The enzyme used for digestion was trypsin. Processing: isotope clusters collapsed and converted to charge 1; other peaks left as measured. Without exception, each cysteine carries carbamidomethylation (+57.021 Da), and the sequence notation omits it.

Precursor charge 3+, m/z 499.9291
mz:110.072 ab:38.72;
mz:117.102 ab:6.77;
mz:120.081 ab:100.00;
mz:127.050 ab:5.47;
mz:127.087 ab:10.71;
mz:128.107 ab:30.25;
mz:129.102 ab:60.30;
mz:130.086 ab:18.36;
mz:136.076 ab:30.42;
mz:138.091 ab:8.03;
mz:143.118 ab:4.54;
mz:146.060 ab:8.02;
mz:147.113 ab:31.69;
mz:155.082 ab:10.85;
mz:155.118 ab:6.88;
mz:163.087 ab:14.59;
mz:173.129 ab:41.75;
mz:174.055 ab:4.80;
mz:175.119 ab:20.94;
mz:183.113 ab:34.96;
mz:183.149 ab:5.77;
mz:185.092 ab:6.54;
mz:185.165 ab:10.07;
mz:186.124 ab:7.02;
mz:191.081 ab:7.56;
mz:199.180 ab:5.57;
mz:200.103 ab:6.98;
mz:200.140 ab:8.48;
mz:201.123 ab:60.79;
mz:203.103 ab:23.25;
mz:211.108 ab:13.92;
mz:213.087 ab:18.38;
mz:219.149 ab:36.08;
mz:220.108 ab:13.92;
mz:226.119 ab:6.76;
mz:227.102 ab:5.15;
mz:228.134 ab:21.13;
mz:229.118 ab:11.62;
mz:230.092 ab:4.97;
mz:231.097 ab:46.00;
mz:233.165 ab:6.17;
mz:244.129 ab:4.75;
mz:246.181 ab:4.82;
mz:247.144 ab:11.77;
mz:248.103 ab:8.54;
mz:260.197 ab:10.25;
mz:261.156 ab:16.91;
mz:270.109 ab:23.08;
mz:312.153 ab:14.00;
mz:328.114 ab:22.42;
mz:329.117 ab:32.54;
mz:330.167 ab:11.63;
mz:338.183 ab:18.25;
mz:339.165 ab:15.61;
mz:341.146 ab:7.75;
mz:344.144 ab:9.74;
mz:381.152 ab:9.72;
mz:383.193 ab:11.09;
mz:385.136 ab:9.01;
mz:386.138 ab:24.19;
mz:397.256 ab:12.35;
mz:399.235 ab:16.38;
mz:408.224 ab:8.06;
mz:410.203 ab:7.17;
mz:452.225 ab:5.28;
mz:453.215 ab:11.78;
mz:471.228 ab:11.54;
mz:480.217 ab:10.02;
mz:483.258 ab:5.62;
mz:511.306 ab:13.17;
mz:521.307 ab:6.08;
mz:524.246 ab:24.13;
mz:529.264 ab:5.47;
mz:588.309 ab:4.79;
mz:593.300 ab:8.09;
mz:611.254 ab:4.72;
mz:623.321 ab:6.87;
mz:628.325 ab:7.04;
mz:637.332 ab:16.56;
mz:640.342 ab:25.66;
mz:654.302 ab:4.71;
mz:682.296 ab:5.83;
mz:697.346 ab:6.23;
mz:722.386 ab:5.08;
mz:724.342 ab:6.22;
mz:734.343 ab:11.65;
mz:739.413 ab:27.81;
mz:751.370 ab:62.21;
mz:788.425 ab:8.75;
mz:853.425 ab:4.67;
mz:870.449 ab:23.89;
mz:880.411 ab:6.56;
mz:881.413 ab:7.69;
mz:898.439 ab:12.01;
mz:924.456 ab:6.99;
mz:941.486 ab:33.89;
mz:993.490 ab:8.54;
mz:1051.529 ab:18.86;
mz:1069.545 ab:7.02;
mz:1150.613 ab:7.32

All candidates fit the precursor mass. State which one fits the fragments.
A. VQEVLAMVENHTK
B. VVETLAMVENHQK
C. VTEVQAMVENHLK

C. Totals of matched b and y ions: 2 for A, 3 for B and 11 for C.

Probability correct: 0.99
Labelled peaks: 110.072 = H immonium, 129.102 = y1-H2O, 130.086 = y1-NH3, 147.113 = y1, 173.129 = a2, 183.113 = b2-H2O, 201.123 = b2, 260.197 = y2, 312.153 = b3-H2O, 330.167 = b3, 381.152 = internal-ENH, 397.256 = y3, 480.217 = internal-VENH, 623.321 = y5-NH3, 628.325 = b6, 640.342 = y5, 722.386 = y6-NH3, 739.413 = y6, 853.425 = y7-NH3, 870.449 = y7, 924.456 = y8-NH3, 941.486 = y8, 1051.529 = y9-H2O, 1069.545 = y9, 1150.613 = y10-H2O